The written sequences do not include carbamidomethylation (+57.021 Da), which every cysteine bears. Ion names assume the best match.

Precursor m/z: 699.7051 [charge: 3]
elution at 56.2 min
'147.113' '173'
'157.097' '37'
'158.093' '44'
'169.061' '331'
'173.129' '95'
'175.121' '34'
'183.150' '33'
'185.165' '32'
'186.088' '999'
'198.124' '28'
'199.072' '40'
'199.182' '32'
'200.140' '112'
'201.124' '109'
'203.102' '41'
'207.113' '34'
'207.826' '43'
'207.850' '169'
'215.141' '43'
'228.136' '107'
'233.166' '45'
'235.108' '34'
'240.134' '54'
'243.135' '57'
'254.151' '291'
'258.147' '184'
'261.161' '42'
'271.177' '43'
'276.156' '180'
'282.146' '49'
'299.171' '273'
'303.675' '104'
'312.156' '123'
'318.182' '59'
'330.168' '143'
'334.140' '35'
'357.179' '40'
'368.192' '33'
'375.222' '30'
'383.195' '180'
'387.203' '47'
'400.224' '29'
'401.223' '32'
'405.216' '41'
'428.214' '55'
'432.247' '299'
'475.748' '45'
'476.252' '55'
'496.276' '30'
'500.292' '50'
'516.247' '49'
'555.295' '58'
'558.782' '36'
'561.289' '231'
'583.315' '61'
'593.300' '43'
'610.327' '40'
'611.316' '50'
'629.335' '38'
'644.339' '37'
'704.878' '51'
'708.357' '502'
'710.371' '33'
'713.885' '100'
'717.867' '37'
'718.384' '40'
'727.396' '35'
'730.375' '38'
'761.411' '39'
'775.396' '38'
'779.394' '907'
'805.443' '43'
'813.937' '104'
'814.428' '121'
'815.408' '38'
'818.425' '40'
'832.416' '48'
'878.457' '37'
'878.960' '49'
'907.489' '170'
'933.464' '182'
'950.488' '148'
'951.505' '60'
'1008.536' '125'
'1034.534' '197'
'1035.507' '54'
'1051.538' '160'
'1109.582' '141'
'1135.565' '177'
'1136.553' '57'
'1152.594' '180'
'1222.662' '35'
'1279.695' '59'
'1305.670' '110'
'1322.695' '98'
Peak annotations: 147.11 = y1 +K, 276.16 = y2 +E, 375.22 = y3 +V, 432.25 = y4 +G, 561.29 = y5 +E, 708.36 = y6 +F, 779.39 = y7 +A, 950.49 = y8 +K[Carbamyl], 475.75 = y8++, 1051.54 = y9 +T, 1152.59 = y10 +T, 1322.70 = y12 +GL, 186.09 = b2 +AN, 299.17 = b3 +L, 428.21 = b4 +E, 775.40 = b7 +SLF, 832.42 = b8 +G, 258.15 = y2-H2O, 933.46 = y8-NH3, 1135.57 = y10-NH3, 1305.67 = y12-NH3, 169.06 = b2-NH3, 282.15 = b3-NH3, 610.33 = b6-H2O, 158.09 = a2, 271.18 = a3, 157.10 = internal-GV, 173.13 = internal-SL-CO, 200.14 = internal-NL-CO, 201.12 = internal-SL, 203.10 = internal-TT, 215.14 = internal-LT, 228.14 = internal-NL, 233.17 = internal-LF-CO, 243.14 = internal-LE, 261.16 = internal-LF, 312.16 = internal-LES-H2O, 318.18 = internal-LFG, 330.17 = internal-LES, 334.14 = internal-FEG, 357.18 = internal-NLE, 405.22 = internal-SLFG
Candidate peptides:
#1 ANLESLFGLTTK[Carbamyl]AFEGVEK, high, 90%
Monoisotopic mass: 2096.0790 Da
Precursor error: +6.9 ppm
Bond coverage: 15 of 18
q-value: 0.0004
Measured neutral mass: 2096.093 Da

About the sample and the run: The sample comes from Burkholderia sp. H5.7(2011). Conditions of this sample: strain: SRS-46; genome: SAMN08567954; material: cells; treatment: untreated (no uranium); dose: 0 µM uranium; time: 1 day; medium: 4 M medium with 0.04% yeast extract. enzyme=trypsin. For these measurements the instrument was Q Exactive.